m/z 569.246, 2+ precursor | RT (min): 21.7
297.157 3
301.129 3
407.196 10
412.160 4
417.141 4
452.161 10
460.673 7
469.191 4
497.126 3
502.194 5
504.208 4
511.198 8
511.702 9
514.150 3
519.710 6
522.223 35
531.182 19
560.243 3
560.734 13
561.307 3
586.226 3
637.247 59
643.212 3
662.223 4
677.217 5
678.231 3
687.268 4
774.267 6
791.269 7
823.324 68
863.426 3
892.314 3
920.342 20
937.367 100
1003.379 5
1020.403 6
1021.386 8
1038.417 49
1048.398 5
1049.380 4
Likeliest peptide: VTNWDDMEK (confident, 99%)
Formula: C48H72N12O18S
Matched intensity: 85%
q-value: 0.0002
Neutral mass: 1136.477 Da
Specificity: one end was not made by the enzyme
Residues the ladder does not order: M7-K9
Peak assignments:
mz,ion
297.157,b3-H2O
301.129,int(NW)
407.196,y3
412.160,y6 2+
417.141,int(WDD)
460.673,y7-NH3 2+
469.191,y7 2+
504.208,y4-H2O
511.198,y8-NH3 2+
511.702,y8-NH3 2+ isotope
519.710,y8 2+
522.223,y4
531.182,int(NWDD)
560.243,precursor-H2O 2+
560.734,precursor-NH3 2+
637.247,y5
823.324,y6
920.342,y7-NH3
937.367,y7
1020.403,y8-H2O
1021.386,y8-NH3
1038.417,y8

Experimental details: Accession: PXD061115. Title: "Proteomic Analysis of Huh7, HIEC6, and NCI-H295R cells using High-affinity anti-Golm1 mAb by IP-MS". The origin of the sample is Homo sapiens. Experimental condition: strain: NCI-H295R; treatment: control IgG pull-down; extract: immunoprecipitation. The proteins underwent trypsin digestion. Spectrometer: Bruker Daltonics timsTOF series.